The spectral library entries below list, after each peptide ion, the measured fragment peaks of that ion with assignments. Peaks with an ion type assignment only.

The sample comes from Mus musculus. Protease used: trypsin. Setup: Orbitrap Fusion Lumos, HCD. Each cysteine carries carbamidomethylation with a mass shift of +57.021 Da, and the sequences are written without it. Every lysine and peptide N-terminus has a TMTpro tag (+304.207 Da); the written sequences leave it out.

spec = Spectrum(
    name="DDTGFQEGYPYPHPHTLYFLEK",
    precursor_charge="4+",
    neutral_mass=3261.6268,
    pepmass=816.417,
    mass_to_charge=[101.071, 120.081, 136.076, 207.124, 233.128, 235.119, 258.109, 261.124, 276.135, 305.215, 315.129, 336.166, 420.242, 451.319, 495.236, 535.268, 562.352, 580.364, 636.317, 675.328, 693.338, 693.446, 717.407, 726.419, 812.411, 840.406, 840.515, 843.472, 973.531, 974.028, 1003.587, 1137.504, 1154.530, 1317.592, 1451.812, 1452.827],
    h=[11, 82, 61, 15, 12, 28, 9, 12, 8, 6, 7, 5, 8, 40, 9, 11, 7, 39, 14, 10, 100, 21, 5, 7, 18, 56, 20, 12, 9, 22, 14, 5, 26, 5, 9, 11],
    assignment=["Imm-Q", "Imm-F", "Imm-Y", "int(PH-CO)", "int(YP-CO)", "int(PH)", "int(QE)", "int(YP)", "int(FQ)", "whole tag", "int(QEG)", "int(PHT)", "b1", "y1", "int(PYPH)", "b2", "y2-H2O", "y2", "b3", "b4-H2O", "b4", "y3", "y9-H2O++", "y9++", "a5", "b5", "y4", "y11++", "y13++", "y13++ isotope", "y5", "b8-NH3", "b8", "b9", "y9", "y9 isotope"]
)
Confidence in the match: high

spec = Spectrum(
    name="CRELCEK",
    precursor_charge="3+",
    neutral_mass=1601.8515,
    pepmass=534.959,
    mass_to_charge=[102.055, 305.215, 367.185, 451.321, 580.362, 604.320, 723.371, 733.363, 740.394, 845.456, 846.449, 982.521],
    h=[5, 12, 5, 19, 9, 5, 100, 12, 11, 4, 8, 4],
    assignment=["Imm-E", "whole tag", "b3-NH3++", "y1", "y2", "b2-NH3", "y3-NH3", "b3-NH3", "y3", "b4-H2O", "b4-NH3", "y5"]
)
Confidence in the match: high